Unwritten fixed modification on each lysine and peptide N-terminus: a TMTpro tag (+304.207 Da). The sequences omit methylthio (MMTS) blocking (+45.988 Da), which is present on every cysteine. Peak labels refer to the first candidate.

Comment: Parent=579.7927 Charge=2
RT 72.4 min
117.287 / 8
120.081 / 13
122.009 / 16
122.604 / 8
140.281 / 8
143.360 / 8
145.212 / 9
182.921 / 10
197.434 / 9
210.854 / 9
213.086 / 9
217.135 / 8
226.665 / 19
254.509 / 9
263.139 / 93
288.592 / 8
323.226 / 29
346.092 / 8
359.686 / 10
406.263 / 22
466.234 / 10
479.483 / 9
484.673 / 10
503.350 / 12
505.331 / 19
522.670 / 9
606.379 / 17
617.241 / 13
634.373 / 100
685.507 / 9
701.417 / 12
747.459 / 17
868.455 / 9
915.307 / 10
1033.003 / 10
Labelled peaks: 263.139: y2 +PF, 406.263: b1 +T, 505.331: b2 +V, 634.373: b3 +E, 747.459: b4 +I, 606.379: a3, 120.081: immonium F
What it could be:
  TVEICPF	good
PTMs: only the fixed ones; Mass error: -6.6 ppm; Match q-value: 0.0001; Organism: Homo sapiens; Precursor neutral mass: 1157.571 Da; Cleavage: one end was not made by the enzyme; Stretches of unproven order: P6-F7

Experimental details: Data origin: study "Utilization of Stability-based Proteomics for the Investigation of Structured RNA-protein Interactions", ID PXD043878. Sample: Homo sapiens. Conditions of this sample: strain: LNCaP; material: nuclear lysate. Protease used: trypsin. The measurements used Orbitrap Exploris 480 as the mass spectrometer and HCD for fragmentation.